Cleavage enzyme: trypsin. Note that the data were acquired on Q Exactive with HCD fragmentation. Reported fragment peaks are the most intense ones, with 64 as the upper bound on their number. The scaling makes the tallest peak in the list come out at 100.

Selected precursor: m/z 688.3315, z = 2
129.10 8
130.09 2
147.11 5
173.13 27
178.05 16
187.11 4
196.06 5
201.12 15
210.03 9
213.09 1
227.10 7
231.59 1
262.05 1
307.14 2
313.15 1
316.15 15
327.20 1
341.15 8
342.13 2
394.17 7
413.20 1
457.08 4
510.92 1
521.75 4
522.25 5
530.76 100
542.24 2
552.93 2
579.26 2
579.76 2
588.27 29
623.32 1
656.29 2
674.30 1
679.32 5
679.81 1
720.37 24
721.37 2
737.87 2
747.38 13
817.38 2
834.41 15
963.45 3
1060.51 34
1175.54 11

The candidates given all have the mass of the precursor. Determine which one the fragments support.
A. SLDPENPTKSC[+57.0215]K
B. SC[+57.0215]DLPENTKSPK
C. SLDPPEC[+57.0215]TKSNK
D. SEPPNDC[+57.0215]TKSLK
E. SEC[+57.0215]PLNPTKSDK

SLDPENPTKSC[+57.0215]K, option A. The matched b and y ions number 16 for A, 1 for B, 9 for C, 1 for D and 1 for E.

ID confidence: high
Peak identities:
- 147.11: y1
- 307.14: y2
- 394.17: y3
- 623.32: y5
- 720.37: y6
- 834.41: y7
- 963.45: y8
- 1060.51: y9
- 530.76: y9++
- 1175.54: y10
- 588.27: y10++
- 201.12: b2
- 316.15: b3
- 413.20: b4
- 542.24: b5
- 656.29: b6
- 129.10: y1-H2O
- 130.09: y1-NH3
- 817.38: y7-NH3
- 521.75: y9-H2O++
- 522.25: y9-NH3++
- 579.26: y10-H2O++
- 579.76: y10-NH3++
- 173.13: a2
- 679.32: precursor-H2O++
- 679.81: precursor-NH3++
- 213.09: int. DP
- 227.10: int. PE
- 313.15: int. NPT
- 327.20: int. PTK
- 341.15: int. PEN
- 342.13: int. DPE